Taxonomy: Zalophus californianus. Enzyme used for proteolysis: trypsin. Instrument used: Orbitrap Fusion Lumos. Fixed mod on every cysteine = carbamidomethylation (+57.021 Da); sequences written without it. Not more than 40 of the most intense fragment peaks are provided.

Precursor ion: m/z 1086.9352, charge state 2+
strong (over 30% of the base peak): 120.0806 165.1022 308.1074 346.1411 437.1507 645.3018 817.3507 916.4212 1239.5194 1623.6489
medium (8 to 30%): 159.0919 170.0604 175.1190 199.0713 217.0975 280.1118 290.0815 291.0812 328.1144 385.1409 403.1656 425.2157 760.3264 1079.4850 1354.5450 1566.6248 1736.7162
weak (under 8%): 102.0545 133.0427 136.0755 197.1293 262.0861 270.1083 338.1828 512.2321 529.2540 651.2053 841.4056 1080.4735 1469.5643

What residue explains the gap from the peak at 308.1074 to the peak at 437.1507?
Peak-to-peak difference 129.0433; matches glutamate (E), residue mass 129.0426.

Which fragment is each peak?
y1 (175.1190) | y2 (338.1828) | y3 (425.2157) | y5 (645.3018) | y6 (760.3264) | y7 (817.3507) | y8 (916.4212) | y9 (1079.4850) | y10 (1239.5194) | y11 (1354.5450) | y12 (1469.5643) | y13 (1566.6248) | y14 (1623.6489) | y15 (1736.7162) | b2 (308.1074) | b3 (437.1507) | a2 (280.1118) | internal-CE-CO (262.0861) | internal-GPD (270.1083) | internal-CE (290.0815) | internal-PDD (328.1144) | internal-CEI (403.1656) | Imm-E (102.0545) | Imm-F (120.0806) | Imm-C(cam) (133.0427) | Imm-Y (136.0755)

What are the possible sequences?
FCEIGPDDCYVGDGYSYR (99%)

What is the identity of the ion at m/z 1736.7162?
m/z 1736.7162 = y15; the last 15 residues (IGPDDCYVGDGYSYR), charge 1+.